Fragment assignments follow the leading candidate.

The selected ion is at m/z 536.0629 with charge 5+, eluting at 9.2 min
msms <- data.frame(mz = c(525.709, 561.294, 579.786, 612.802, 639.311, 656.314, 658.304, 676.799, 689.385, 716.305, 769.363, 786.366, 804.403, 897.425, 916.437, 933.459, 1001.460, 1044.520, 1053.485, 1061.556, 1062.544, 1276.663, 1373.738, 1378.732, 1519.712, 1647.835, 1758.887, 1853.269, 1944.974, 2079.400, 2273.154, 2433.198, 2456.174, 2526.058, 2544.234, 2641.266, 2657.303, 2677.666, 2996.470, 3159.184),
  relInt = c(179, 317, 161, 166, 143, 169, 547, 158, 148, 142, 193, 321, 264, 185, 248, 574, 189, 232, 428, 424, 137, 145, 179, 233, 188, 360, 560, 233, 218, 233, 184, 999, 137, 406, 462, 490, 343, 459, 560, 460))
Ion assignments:
561.294	y5
689.385	y6
804.403	y7
916.437	y8-NH3
933.459	y8
1044.520	y9-NH3
1061.556	y9
1062.544	y9 M+1
1519.712	y13
1647.835	y14
1758.887	y15-NH3
2433.198	y21
2544.234	y22-NH3
Putative IDs: {"DQEARTAEQKDETLKEDKTQGQK": "probable"}
Modified residues: none
Mass error: -8.1 ppm
Share of listed intensity explained: 40%
Backbone bonds with an ion: 8 of 22
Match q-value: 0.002
Neutral mass: 2675.278 Da

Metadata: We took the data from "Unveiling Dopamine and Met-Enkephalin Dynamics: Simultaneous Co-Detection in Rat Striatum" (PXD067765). Derived from Rattus norvegicus. The experiment did not involve protease digestion of the sample. Tandem mass spectra were obtained on timsTOF Pro 2.